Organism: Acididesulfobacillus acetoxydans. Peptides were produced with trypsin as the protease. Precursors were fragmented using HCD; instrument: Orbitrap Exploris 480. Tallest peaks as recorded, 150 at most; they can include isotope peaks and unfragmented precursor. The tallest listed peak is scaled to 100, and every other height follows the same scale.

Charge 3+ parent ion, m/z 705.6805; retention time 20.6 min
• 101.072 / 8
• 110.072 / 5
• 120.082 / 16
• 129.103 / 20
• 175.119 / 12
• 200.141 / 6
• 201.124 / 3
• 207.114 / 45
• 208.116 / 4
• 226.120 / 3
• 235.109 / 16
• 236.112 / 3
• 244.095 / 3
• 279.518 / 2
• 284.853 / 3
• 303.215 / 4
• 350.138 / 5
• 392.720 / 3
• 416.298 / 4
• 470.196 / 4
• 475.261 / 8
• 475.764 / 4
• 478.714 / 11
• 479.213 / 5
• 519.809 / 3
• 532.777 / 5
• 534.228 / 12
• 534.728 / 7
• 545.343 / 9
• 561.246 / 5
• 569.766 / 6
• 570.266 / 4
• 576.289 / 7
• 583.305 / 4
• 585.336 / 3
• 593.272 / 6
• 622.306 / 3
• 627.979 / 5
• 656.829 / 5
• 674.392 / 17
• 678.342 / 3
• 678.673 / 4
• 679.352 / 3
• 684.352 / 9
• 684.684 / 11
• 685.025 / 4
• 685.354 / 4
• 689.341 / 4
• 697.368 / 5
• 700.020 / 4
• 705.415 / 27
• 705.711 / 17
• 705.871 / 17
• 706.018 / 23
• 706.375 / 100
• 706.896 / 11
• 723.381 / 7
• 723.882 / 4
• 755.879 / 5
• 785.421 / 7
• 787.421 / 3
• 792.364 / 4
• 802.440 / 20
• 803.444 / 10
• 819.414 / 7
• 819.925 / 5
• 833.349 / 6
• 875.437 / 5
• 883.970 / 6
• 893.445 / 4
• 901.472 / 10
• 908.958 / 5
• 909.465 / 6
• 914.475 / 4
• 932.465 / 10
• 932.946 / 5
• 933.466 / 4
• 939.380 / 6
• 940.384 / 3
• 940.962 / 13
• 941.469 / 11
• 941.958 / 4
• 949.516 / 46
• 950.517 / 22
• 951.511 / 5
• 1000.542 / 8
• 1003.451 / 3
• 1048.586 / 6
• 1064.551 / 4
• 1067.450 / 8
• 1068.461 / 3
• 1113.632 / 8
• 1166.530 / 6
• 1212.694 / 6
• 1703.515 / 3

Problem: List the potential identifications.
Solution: SFDQKGEM[+15.9949]QVFQEELKR [high]

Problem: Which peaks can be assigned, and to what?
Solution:
y7 949.516
a2 207.114
y7 M+1 950.517
y6 802.440
y5 674.392
imm(F) 120.082
b2 235.109
y15^2+ 940.962
y1 175.119
b9^2+ 534.228
y15^2+ M+1 941.469
parent-CH4SO^3+ M+1 684.684
y15-NH3^2+ 932.465
y6 M+1 803.444
y4 545.343
parent-CH4SO^3+ 684.352
b9 1067.450
imm(Q) 101.072
y7^2+ 475.261
y6-NH3 785.421
b9^2+ M+1 534.728
y13^2+ 819.414
b8 939.380
y3-NH3^2+ 200.141
b10 1166.530
y8 1048.586
b3 350.138
a2 M+1 208.116
b7 792.364
y3 416.298
y7^2+ M+1 475.764
y2 303.215
b8^2+ 470.196
y13-CH4SO^2+ 787.421
b9-CH4SO 1003.451
y6-H2O^2+ 392.720
b9 M+1 1068.461
b8 M+1 940.384
b2 M+1 236.112
int DQ 244.095

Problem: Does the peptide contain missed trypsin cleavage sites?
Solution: missed=2; after K5 and K16.

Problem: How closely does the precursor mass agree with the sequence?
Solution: The calculated m/z is 705.6774, so the error is +4.4 ppm.

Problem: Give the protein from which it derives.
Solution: Regulator of K+ conductance, C-terminal (DEACI_1335, A0A8S0WF54), residues 80 to 96.

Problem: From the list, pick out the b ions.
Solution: b2, b3, b7, b8, b9 and b10.